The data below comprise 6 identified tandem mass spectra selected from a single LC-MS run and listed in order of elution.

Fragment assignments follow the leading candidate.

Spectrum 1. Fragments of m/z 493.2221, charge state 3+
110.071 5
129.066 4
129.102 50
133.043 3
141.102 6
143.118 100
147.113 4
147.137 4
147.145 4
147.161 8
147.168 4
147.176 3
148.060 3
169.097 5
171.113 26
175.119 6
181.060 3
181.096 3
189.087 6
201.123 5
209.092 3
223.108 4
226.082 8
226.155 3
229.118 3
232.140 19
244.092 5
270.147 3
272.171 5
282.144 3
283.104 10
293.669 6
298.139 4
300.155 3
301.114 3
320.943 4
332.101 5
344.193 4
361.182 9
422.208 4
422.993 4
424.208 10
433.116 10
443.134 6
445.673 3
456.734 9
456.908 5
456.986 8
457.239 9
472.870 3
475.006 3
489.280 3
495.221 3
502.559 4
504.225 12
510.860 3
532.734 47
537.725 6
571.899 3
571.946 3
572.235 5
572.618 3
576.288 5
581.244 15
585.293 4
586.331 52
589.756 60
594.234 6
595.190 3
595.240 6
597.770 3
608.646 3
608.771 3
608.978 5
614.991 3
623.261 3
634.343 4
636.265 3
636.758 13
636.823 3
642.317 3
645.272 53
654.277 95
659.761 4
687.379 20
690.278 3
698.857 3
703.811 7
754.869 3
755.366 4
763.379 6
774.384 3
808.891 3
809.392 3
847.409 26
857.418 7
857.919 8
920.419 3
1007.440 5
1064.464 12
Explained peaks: 175.119 -> y1; 232.140 -> y2; 361.182 -> y3; 181.096 -> y3^2; 489.280 -> y4; 586.331 -> y5; 293.669 -> y5^2; 687.379 -> y6; 344.193 -> y6^2; 847.409 -> y7; 424.208 -> y7^2; 1007.440 -> y8; 504.225 -> y8^2; 1064.464 -> y9; 532.734 -> y9^2; 589.756 -> y10^2; 654.277 -> y11^2; 703.811 -> y12^2; 171.113 -> b2; 300.155 -> b3; 495.221 -> y8-18^2; 581.244 -> y10-17^2; 645.272 -> y11-18^2; 282.144 -> b3-18; 143.118 -> a2; 201.123 -> internal-VE-28; 226.082 -> internal-EN-18; 226.155 -> internal-PK; 229.118 -> internal-VE; 244.092 -> internal-EN; 283.104 -> internal-ENG-18; 301.114 -> internal-ENG; 332.101 -> internal-NGC(cam); 133.043 -> immonium C(cam)
Match: AVENGC(cam)C(cam)TPKEGR (prob. 99%)
Modified residues: carbamidomethylation on C6 and carbamidomethylation on C7 | Molecular formula: C57H96N20O22S2 | Matched intensity: 66% | Protein: DNA (cytosine-5)-methyltransferase 3A (DNMT3A, Q9Y6K1) | Species: Homo sapiens

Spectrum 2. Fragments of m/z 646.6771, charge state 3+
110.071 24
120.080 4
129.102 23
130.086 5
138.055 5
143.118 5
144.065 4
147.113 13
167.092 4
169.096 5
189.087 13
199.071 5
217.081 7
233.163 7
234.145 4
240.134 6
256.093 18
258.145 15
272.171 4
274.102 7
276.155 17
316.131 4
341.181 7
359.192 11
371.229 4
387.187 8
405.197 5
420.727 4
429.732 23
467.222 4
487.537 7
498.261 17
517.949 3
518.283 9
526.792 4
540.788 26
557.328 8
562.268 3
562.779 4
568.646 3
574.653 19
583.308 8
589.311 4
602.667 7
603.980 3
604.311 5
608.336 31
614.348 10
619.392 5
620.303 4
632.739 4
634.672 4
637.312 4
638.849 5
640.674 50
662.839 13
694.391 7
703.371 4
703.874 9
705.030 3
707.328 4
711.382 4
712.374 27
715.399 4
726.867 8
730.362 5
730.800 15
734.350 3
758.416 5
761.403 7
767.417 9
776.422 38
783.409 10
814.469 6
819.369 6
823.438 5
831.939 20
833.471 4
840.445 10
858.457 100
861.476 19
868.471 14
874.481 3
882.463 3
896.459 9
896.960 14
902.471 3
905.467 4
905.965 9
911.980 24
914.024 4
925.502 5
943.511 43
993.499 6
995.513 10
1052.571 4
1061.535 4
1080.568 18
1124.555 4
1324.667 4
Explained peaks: 147.113 -> y1; 276.155 -> y2; 405.197 -> y3; 518.283 -> y4; 761.403 -> y6; 858.457 -> y7; 429.732 -> y7^2; 995.513 -> y8; 498.261 -> y8^2; 1124.555 -> y9; 562.779 -> y9^2; 1324.667 -> y11; 662.839 -> y11^2; 712.374 -> y12^2; 776.422 -> y13^2; 861.476 -> y15^2; 574.653 -> y15^3; 608.336 -> y16^3; 217.081 -> b2; 274.102 -> b3; 387.187 -> b4; 258.145 -> b5^2; 614.348 -> b6; 715.399 -> b7; 814.469 -> b8; 943.511 -> b9; 1080.568 -> b10; 540.788 -> b10^2; 589.311 -> b11^2; 767.417 -> b14^2; 831.939 -> b15^2; 896.459 -> b16^2; 129.102 -> y1-18; 130.086 -> y1-17; 840.445 -> y7-18; 420.727 -> y7-18^2; 703.371 -> y12-18^2; 199.071 -> b2-18; 256.093 -> b3-18; 925.502 -> b9-18; 758.416 -> b14-18^2; 189.087 -> a2; 359.192 -> a4; 1052.571 -> a10; 640.674 -> p-18^3; 341.181 -> internal-PDK; 371.229 -> internal-KLE; 467.222 -> internal-TVEH; 583.308 -> internal-PDKLE; 110.071 -> immonium H; 896.960 -> b16^2 13C
Match: DTGIKVTVEHPDKLEEK (prob. 99%)
Modified residues: none | Molecular formula: C84H140N22O30 | Matched intensity: 74% | Protein: Maltose/maltodextrin-binding periplasmic protein (malE, P0AEX9) | Species: Escherichia coli

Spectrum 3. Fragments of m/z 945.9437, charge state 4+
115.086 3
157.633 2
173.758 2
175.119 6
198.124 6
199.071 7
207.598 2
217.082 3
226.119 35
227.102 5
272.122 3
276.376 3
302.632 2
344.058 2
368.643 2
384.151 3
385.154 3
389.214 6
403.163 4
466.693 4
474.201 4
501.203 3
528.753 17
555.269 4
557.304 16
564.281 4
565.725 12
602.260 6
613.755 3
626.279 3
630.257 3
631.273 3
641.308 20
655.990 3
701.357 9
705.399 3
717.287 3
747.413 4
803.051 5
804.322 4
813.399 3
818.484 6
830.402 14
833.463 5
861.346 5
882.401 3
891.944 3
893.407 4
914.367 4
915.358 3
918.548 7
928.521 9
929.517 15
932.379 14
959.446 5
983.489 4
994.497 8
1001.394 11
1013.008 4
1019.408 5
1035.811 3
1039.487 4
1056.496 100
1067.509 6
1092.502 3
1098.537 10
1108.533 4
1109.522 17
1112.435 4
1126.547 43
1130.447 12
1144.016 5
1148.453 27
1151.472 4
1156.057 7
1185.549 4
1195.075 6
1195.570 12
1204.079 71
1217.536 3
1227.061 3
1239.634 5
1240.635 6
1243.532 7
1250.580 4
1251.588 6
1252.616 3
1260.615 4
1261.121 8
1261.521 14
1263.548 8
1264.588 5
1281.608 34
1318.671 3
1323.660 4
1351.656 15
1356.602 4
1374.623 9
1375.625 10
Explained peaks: 389.214 -> y4; 557.304 -> y6; 701.357 -> y8; 830.402 -> y9; 959.446 -> y10; 1056.496 -> y11; 528.753 -> y11^2; 1281.608 -> y13; 641.308 -> y13^2; 1098.537 -> y21^2; 1204.079 -> y23^2; 803.051 -> y23^3; 1260.615 -> y24^2; 272.122 -> b3; 403.163 -> b4; 474.201 -> b5; 602.260 -> b6; 717.287 -> b7; 804.322 -> b8; 861.346 -> b9; 932.379 -> b10; 1019.408 -> b11; 1148.453 -> b12; 1374.623 -> b14; 1250.580 -> b24^2; 1264.588 -> y13-17; 1195.075 -> y23-18^2; 1195.570 -> y23-17^2; 385.154 -> b4-18; 914.367 -> b10-18; 915.358 -> b10-17; 1001.394 -> b11-18; 1130.447 -> b12-18; 1243.532 -> b13-18; 1356.602 -> b14-18; 198.124 -> internal-PQ-28; 199.071 -> internal-SE-18; 217.082 -> internal-SE; 226.119 -> internal-PQ; 227.102 -> internal-EP; 384.151 -> internal-PNGD; 626.279 -> internal-PNGDLE; 630.257 -> internal-PSMAQD; 1261.121 -> y24^2 13C; 1375.625 -> b14 13C
Match: SPSMAQDSGASELLPNGDLEKRSEPQPEEGSPAGGQK (prob. 95%)
Modified residues: none | Molecular formula: C155H250N46O62S | Matched intensity: 64% | Protein: DNA (cytosine-5)-methyltransferase 3A (DNMT3A, Q9Y6K1) | Species: Homo sapiens

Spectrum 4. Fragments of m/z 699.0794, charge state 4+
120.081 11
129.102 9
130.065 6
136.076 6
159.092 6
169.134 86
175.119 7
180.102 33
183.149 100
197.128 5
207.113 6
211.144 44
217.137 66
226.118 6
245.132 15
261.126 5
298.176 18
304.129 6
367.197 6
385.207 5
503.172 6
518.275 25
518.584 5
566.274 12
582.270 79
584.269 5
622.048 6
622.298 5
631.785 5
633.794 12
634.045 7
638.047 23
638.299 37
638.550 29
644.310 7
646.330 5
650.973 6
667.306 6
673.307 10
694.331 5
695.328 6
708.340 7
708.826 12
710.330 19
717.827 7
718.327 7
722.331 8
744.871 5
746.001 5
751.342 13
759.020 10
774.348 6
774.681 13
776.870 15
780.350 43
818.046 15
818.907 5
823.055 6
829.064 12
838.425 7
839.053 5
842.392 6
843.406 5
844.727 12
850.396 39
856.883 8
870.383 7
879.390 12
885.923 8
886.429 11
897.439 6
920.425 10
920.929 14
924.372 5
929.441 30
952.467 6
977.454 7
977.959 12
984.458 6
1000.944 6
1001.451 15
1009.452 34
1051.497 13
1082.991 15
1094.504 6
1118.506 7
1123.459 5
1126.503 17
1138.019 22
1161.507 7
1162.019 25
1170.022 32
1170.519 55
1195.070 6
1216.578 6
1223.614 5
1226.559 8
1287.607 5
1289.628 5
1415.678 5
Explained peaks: 175.119 -> y1; 582.270 -> y4; 710.330 -> y5; 838.425 -> y6; 952.467 -> y7; 1216.578 -> y9; 1287.607 -> y10; 644.310 -> y10^2; 1415.678 -> y11; 708.340 -> y11^2; 776.870 -> y12^2; 850.396 -> y13^2; 885.923 -> y14^2; 929.441 -> y15^2; 1009.452 -> y16^2; 673.307 -> y16^3; 1082.991 -> y17^2; 722.331 -> y17^3; 1126.503 -> y18^2; 751.342 -> y18^3; 1170.022 -> y19^2; 780.350 -> y19^3; 1226.559 -> y20^2; 818.046 -> y20^3; 638.047 -> y21^4; 245.132 -> b2; 1094.504 -> b10; 695.328 -> b18^3; 518.275 -> y4-64; 646.330 -> y5-64; 1223.614 -> y10-64; 744.871 -> y12-64^2; 897.439 -> y15-64^2; 920.425 -> y15-18^2; 920.929 -> y15-17^2; 977.454 -> y16-64^2; 1000.944 -> y16-17^2; 1138.019 -> y19-64^2; 1161.507 -> y19-17^2; 217.137 -> a2; 298.176 -> internal-PLS; 385.207 -> internal-PLSS; 120.081 -> immonium F; 136.076 -> immonium Y; 638.299 -> y21^4 13C; 638.550 -> y21^4 13C2; 886.429 -> y14^2 13C; 977.959 -> y16-64^2 13C; 1001.451 -> y16-17^2 13C; 1170.519 -> y19^2 13C
Match: LMPLSSFC(cam)SAFHQATYNKQPM(ox)YR (prob. 99%)
Modified residues: carbamidomethylation on C8 and oxidation on M21 | Molecular formula: C124H185N33O35S3 | Matched intensity: 59% | Protein: DNA (cytosine-5)-methyltransferase 3A (DNMT3A, Q9Y6K1) | Species: Homo sapiens

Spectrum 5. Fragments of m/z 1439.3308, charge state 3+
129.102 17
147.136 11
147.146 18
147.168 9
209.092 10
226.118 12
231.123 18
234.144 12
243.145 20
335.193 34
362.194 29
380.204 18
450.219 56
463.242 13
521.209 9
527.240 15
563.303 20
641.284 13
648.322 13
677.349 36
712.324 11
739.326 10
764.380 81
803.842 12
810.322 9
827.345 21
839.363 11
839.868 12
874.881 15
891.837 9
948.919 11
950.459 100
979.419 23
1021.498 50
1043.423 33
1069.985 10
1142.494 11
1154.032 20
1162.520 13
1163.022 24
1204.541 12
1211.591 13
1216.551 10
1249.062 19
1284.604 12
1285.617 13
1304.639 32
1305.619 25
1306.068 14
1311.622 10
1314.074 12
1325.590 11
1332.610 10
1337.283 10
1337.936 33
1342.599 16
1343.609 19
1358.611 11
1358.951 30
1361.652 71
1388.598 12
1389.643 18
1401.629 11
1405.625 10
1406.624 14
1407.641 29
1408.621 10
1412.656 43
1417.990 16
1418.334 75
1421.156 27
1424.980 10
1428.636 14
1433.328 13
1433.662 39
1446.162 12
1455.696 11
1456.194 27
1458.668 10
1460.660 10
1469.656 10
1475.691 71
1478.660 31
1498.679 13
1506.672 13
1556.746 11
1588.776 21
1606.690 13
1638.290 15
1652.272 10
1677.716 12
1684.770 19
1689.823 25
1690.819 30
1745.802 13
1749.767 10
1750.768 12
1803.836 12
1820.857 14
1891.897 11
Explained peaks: 234.144 -> y2; 335.193 -> y3; 450.219 -> y4; 563.303 -> y5; 677.349 -> y6; 764.380 -> y7; 950.459 -> y8; 1021.498 -> y9; 1304.639 -> y11; 1361.652 -> y12; 1475.691 -> y13; 1588.776 -> y14; 1689.823 -> y15; 1820.857 -> y16; 1891.897 -> y17; 1284.604 -> y23^2; 1455.696 -> y27^2; 1358.611 -> y37^3; 243.145 -> b2; 380.204 -> b3; 527.240 -> b4; 641.284 -> b5; 712.324 -> b6; 827.345 -> b7; 1043.423 -> b9; 739.326 -> b13^2; 1606.690 -> b14; 803.842 -> b14^2; 1677.716 -> b15; 839.363 -> b15^2; 874.881 -> b16^2; 1162.520 -> b21^2; 1314.074 -> b24^2; 1421.156 -> b26^2; 1506.672 -> b28^2; 129.102 -> y1-18; 1458.668 -> y13-17; 1803.836 -> y16-17; 1311.622 -> y24-17^2; 226.118 -> b2-17; 362.194 -> b3-18; 463.242 -> b4-64; 648.322 -> b6-64; 810.322 -> b7-17; 979.419 -> b9-64; 1142.494 -> b10-64; 1342.599 -> b12-64; 1388.598 -> b12-18; 1204.541 -> b22-17^2; 1469.656 -> b27-17^2; 1417.990 -> p-64^3; 1433.328 -> p-18^3; 1433.662 -> p-17^3; 839.868 -> b15^2 13C; 1163.022 -> b21^2 13C; 1343.609 -> b12-64 13C; 1358.951 -> y37^3 13C; 1418.334 -> p-64^3 13C; 1456.194 -> y27^2 13C; 1690.819 -> y15 13C
Match: NKHM(ox)NADTDYSIAEAAFNKGETAMTINGPWAWSNIDTSK (prob. 99%)
Modified residues: oxidation on M4 | Molecular formula: C186H279N51O64S2 | Matched intensity: 70% | Protein: Maltose/maltodextrin-binding periplasmic protein (malE, P0AEX9) | Species: Escherichia coli

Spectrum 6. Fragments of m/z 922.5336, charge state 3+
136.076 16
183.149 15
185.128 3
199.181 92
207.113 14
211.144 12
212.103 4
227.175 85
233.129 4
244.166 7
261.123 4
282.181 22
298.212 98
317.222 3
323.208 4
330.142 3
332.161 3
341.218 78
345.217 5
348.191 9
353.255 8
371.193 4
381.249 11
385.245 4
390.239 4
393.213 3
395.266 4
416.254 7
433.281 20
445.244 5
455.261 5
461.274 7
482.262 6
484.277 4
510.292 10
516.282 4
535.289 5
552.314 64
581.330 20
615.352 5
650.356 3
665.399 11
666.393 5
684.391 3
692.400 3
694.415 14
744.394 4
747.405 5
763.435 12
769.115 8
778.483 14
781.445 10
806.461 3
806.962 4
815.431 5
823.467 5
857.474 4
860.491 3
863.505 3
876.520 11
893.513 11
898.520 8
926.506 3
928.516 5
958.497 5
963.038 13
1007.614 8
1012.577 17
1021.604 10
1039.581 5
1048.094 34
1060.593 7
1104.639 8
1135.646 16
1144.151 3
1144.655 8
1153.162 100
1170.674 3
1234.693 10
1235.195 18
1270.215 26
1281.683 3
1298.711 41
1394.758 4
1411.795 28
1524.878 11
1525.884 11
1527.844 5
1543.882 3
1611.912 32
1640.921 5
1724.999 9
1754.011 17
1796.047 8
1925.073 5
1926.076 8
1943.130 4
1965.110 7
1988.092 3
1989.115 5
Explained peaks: 244.166 -> y2; 341.218 -> y3; 455.261 -> y4; 552.314 -> y5; 665.399 -> y6; 778.483 -> y7; 893.513 -> y8; 1021.604 -> y9; 1135.646 -> y10; 1298.711 -> y11; 1411.795 -> y12; 1524.878 -> y13; 1611.912 -> y14; 806.461 -> y14^2; 1724.999 -> y15; 1796.047 -> y16; 898.520 -> y16^2; 1925.073 -> y17; 963.038 -> y17^2; 1012.577 -> y18^2; 1048.094 -> y19^2; 1104.639 -> y20^2; 1153.162 -> y21^2; 1234.693 -> y22^2; 823.467 -> y22^3; 1270.215 -> y23^2; 227.175 -> b2; 298.212 -> b3; 461.274 -> b4; 323.208 -> y3-18; 535.289 -> y5-17; 1281.683 -> y11-17; 1394.758 -> y12-17; 1039.581 -> y19-17^2; 1144.151 -> y21-18^2; 1144.655 -> y21-17^2; 199.181 -> a2; 433.281 -> a4; 183.149 -> internal-PI-28; 185.128 -> internal-IA; 211.144 -> internal-PI; 212.103 -> internal-PN; 233.129 -> internal-YP-28; 261.123 -> internal-YP; 282.181 -> internal-PIA; 332.161 -> internal-AYP; 348.191 -> internal-IAY; 371.193 -> internal-AVEA; 381.249 -> internal-PIAV; 385.245 -> internal-ALSL; 390.239 -> internal-LIY; 445.244 -> internal-IAYP; 510.292 -> internal-PIAVE; 581.330 -> internal-PIAVEA; 136.076 -> immonium Y; 806.962 -> y14^2 13C; 1235.195 -> y22^2 13C; 1525.884 -> y13 13C; 1926.076 -> y17 13C
Match: LIAYPIAVEALSLIYNKDLLPNPPK (prob. 99%)
Modified residues: none | Molecular formula: C132H213N29O35 | Matched intensity: 82% | Protein: Maltose/maltodextrin-binding periplasmic protein (malE, P0AEX9) | Species: Escherichia coli

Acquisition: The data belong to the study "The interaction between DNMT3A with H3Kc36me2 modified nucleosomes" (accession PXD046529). The sample material stems from Homo sapiens. The sample: material: recombinant DNMT3A1 (1-427) in complex with H3Kc36me2 nucleosomes; treatment: EDC/sulfo-NHS cross-linking; extract: gel bands above DNMT3A1 1-427, tryptic digest. Digestion of the proteins employed trypsin. What were the spectra measured on? Orbitrap Fusion Lumos.